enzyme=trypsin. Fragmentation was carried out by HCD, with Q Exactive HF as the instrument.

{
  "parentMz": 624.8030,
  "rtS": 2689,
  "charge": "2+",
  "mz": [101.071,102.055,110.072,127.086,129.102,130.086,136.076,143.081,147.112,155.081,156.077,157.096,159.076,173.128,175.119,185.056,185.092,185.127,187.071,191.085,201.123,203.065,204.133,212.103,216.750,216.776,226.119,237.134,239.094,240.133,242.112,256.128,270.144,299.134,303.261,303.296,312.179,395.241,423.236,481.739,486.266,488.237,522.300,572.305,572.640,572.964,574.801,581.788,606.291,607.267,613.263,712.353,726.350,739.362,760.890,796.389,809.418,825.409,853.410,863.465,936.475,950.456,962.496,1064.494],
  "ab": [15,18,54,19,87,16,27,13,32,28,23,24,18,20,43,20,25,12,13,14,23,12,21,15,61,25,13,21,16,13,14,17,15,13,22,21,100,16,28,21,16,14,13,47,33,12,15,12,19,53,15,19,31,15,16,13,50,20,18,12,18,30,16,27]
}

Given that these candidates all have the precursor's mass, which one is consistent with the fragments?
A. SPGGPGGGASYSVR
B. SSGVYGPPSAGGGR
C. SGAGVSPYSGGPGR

Option A: SPGGPGGGASYSVR. A count of matched b and y ions gives 9 for A, 1 for B and 1 for C.

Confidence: very strong, 99%
Fragment assignments: 175.119 y(1); 950.456 y(10); 136.076 immonium Y; 1064.494 y(12); 185.092 b(2); 157.096 a(2); 853.410 y(9); 739.362 y(7); 242.112 b(3); 299.134 b(4); 796.389 y(8)